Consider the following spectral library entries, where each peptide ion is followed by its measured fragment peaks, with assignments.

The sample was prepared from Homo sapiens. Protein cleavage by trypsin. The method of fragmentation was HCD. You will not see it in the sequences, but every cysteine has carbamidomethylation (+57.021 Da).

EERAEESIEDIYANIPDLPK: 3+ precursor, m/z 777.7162
[102.056, 11][a1] [110.071, 7]
[110.475, 5] [120.081, 22]
[129.103, 30][y1-H2O] [130.086, 8][y1-NH3]
[136.062, 5] [136.065, 6]
[136.076, 91][imm Y] [147.112, 22][y1]
[170.346, 5] [194.092, 5]
[197.128, 6] [199.070, 7]
[200.141, 8] [201.123, 13][internal SI]
[207.113, 9] [213.087, 53][internal PD]
[216.573, 6] [226.156, 9][y2-H2O]
[227.067, 8][internal ED-H2O] [235.108, 8][b4-NH3++]
[244.166, 87][y2] [245.078, 10][internal ED]
[312.161, 7] [325.700, 9]
[326.171, 31][internal IPD] [328.145, 6]
[338.708, 8] [349.152, 22][internal YAN]
[357.249, 24][y3] [358.607, 6]
[381.238, 12] [385.019, 6]
[385.738, 6] [411.751, 7]
[415.194, 7][b3] [440.216, 6][internal NIPD]
[446.442, 7] [453.779, 9]
[462.230, 7] [475.791, 6]
[505.309, 8] [518.318, 11]
[569.329, 100][y5] [666.904, 7]
[682.413, 8][y6] [709.427, 21]
[742.951, 10] [744.321, 24][b6]
[751.958, 72] [760.465, 29]
[796.453, 33][y7] [808.641, 7]
[813.340, 38][b7-H2O] [831.343, 42][b7]
[867.489, 29][y8] [944.432, 13][b8]
[1030.557, 26][y9] [1074.475, 7]
[1170.479, 8][b10-H2O] [1188.495, 82][b10]
[2088.529, 9]
Reliability: 0.99

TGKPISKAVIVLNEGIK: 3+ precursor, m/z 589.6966
[110.072, 4] [120.081, 3]
[129.103, 100][y1-H2O] [130.087, 4][y1-NH3]
[131.082, 1][a2] [136.077, 5]
[143.118, 8][internal AV-CO] [147.113, 11][y1]
[159.077, 2][b2] [171.113, 2][internal AV]
[175.119, 2] [183.150, 9][internal PI-CO]
[185.166, 12][internal VI-CO] [186.125, 16][internal GK]
[187.144, 2] [211.145, 3][internal PI]
[213.161, 11][internal VI] [216.135, 10][internal SK]
[233.128, 2] [241.075, 1]
[245.084, 1] [251.150, 8]
[260.198, 2][y2] [269.163, 3][b3-H2O]
[272.172, 2] [287.171, 17][b3]
[288.204, 9] [298.178, 2][internal PIS]
[317.220, 12][y3] [331.152, 2]
[349.247, 2] [364.237, 9]
[383.738, 2] [386.240, 3][internal SKAV]
[392.242, 3][b8++] [403.285, 2]
[426.272, 12][internal KPIS] [427.780, 2]
[441.776, 4][b9++] [479.301, 3][b5-H2O]
[484.319, 2] [497.310, 18][b5]
[547.855, 3][b11++] [560.307, 30][y5]
[584.348, 2][b6] [596.383, 8][internal PISKAV]
[673.394, 44][y6] [709.467, 8]
[712.438, 13][b7] [724.466, 3]
[740.485, 2] [740.959, 21][y14++]
[741.461, 23][y14++ 13C] [765.472, 2][b8-H2O]
[768.439, 3] [770.441, 3]
[772.460, 66][y7] [808.534, 3]
[872.723, 2] [882.547, 4][b9]
[885.544, 37][y8] [984.615, 18][y9]
[1055.643, 9][y10] [1450.469, 2]
Reliability: 0.99

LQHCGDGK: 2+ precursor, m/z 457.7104
[110.071, 24][imm H] [112.087, 4]
[129.102, 47][y1-H2O] [130.086, 14][y1-NH3]
[131.118, 42] [147.112, 27][y1]
[155.092, 4] [167.081, 9]
[175.119, 13] [186.123, 10][y2-H2O]
[187.107, 4][y2-NH3] [189.086, 9]
[197.128, 6] [204.134, 76][y2]
[208.097, 5] [214.154, 5][a2]
[217.082, 4] [221.102, 4]
[225.123, 19][b2-NH3] [229.129, 5]
[231.079, 19] [242.149, 31][b2]
[249.098, 9] [298.094, 15][internal HC]
[312.152, 7] [333.629, 9]
[337.139, 39][y6++] [343.233, 45]
[349.663, 28] [358.659, 6]
[372.675, 22] [376.182, 14][y4]
[379.208, 16][b3] [392.162, 29][y7-H2O++]
[392.656, 34][y7-NH3++] [393.212, 8]
[399.239, 8] [401.170, 8][y7++]
[404.675, 13] [425.212, 12]
[434.747, 7] [440.193, 25]
[440.248, 9] [441.234, 5]
[447.228, 11] [448.703, 10][precursor-H2O++]
[449.196, 7][precursor-NH3++] [470.144, 31][internal HCGD]
[518.203, 4][y5-H2O] [527.166, 5]
[536.212, 40][y5] [545.176, 7]
[578.270, 21] [580.190, 6]
[581.177, 8] [655.261, 11][y6-H2O]
[673.270, 100][y6] [676.252, 5]
[698.317, 12] [711.286, 19][b6]
[768.309, 5][b7] [784.303, 13][y7-NH3]
[785.322, 5] [801.329, 6][y7]
Reliability: 0.99

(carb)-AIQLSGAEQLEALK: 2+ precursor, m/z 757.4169
[101.071, 16][imm Q] [102.055, 7][imm E]
[104.053, 30] [120.081, 16]
[129.102, 15][y1-H2O] [130.086, 14][y1-NH3]
[136.075, 20] [147.112, 31][y1]
[157.133, 11] [173.128, 11]
[175.118, 11] [183.149, 57]
[185.128, 13] [187.144, 38]
[200.139, 15][a2] [201.123, 31]
[211.144, 61] [213.086, 10]
[214.154, 9] [215.139, 11]
[228.134, 59][b2] [229.118, 9]
[234.144, 17] [242.149, 63]
[245.160, 15] [260.196, 12][y2]
[313.186, 20] [324.227, 11]
[329.182, 9][internal QLS] [331.233, 15][y3]
[349.171, 11] [356.192, 62][b3]
[460.276, 14][y4] [462.252, 8]
[469.276, 31][b4] [480.204, 8]
[526.258, 7] [556.309, 7][b5]
[573.356, 7][y5] [591.820, 38]
[634.844, 21][y12-H2O++] [648.335, 22]
[650.302, 100] [657.339, 11]
[701.423, 7][y6] [761.423, 9]
[820.401, 10] [830.461, 17][y7]
[857.471, 12] [860.481, 7]
[882.429, 8] [901.501, 10][y8]
[958.520, 49][y9] [1045.550, 93][y10]
[1085.594, 16] [1089.458, 18]
[1103.562, 9] [1158.635, 49][y11]
[1182.635, 34] [1190.599, 27]
[1202.545, 13] [1286.700, 10][y12]
[1299.599, 23] [1303.684, 22]
Reliability: 0.99

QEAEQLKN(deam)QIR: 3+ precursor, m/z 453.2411
[110.072, 6] [120.081, 10]
[129.066, 7] [129.102, 57]
[136.076, 5] [145.097, 9]
[155.080, 6] [158.092, 6][y1-NH3]
[161.789, 5] [167.081, 6]
[171.114, 5] [173.092, 45][internal EA-CO]
[175.118, 31][y1] [195.076, 29]
[200.139, 12] [201.087, 12][internal EA]
[212.102, 9] [213.086, 8]
[240.098, 9][b2-H2O] [241.081, 25][b2-NH3]
[274.242, 6] [288.203, 10][y2]
[311.136, 9][b3-H2O] [329.193, 12]
[351.673, 34] [358.215, 7]
[390.524, 8] [416.260, 28][y3]
[418.204, 10] [440.176, 23][b4-H2O]
[441.560, 8] [441.759, 28]
[442.253, 52][y7-NH3++] [445.865, 8]
[447.237, 75][precursor-H2O+++] [447.570, 100][precursor-H2O+++ 13C]
[450.765, 11][y7++] [454.973, 44]
[458.237, 11] [506.282, 28][y8-H2O++]
[506.781, 39] [515.286, 25][y8++]
[531.288, 97][y4] [549.245, 29]
[550.806, 87][y9++] [565.306, 8]
[568.237, 41][b5-H2O] [597.804, 9]
[605.289, 7] [620.280, 41]
[643.362, 8] [659.019, 8]
[659.383, 74][y5] [670.844, 9]
[679.353, 32][precursor++] [681.319, 10][b6-H2O]
[686.345, 10] [702.344, 27]
[733.366, 29] [734.381, 10]
[772.466, 32][y6] [786.431, 9]
[879.521, 9] [1401.478, 8]
Reliability: 0.98

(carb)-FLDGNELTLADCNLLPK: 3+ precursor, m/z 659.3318
[102.055, 3][imm E] [120.081, 74][imm F]
[129.102, 11][y1-H2O] [130.086, 5][y1-NH3]
[133.086, 5] [147.112, 16][y1]
[157.133, 3][internal LA-CO] [163.086, 100][a1]
[185.129, 4][internal LA] [187.144, 9][internal LT-CO]
[191.081, 83][b1] [197.128, 3][internal LT-H2O]
[211.144, 4][internal LP] [215.140, 6][internal LT]
[226.154, 11][y2-H2O] [229.118, 3][internal LD]
[233.164, 10] [244.094, 6][internal NE]
[244.165, 98][y2] [259.144, 7]
[261.159, 9] [287.098, 5][internal DGN]
[301.114, 6][internal GNE] [304.164, 12][b2]
[357.180, 4] [357.248, 19][y3]
[376.186, 6] [388.163, 5][internal CNL]
[390.106, 5][internal DCN] [397.169, 4]
[400.181, 3][internal LDGN] [416.140, 11][internal DGNE]
[419.191, 3][b3] [436.709, 5]
[466.192, 3] [484.203, 6]
[503.189, 9][internal DCNL] [512.199, 6]
[529.225, 11] [574.227, 10]
[584.373, 4][y5] [612.260, 7]
[613.256, 4] [616.272, 4]
[630.272, 5] [642.301, 4]
[670.285, 4] [676.292, 9]
[687.311, 9] [702.271, 3][b6-NH3]
[708.317, 5] [719.297, 15][b6]
[725.348, 9] [726.332, 5]
[743.351, 4] [744.406, 13][y6]
[788.361, 4] [794.447, 4]
[859.432, 34][y7] [872.407, 5]
[930.469, 45][y8] [1043.553, 18][y9]
[1144.602, 24][y10] [1257.690, 5][y11]
Reliability: 0.99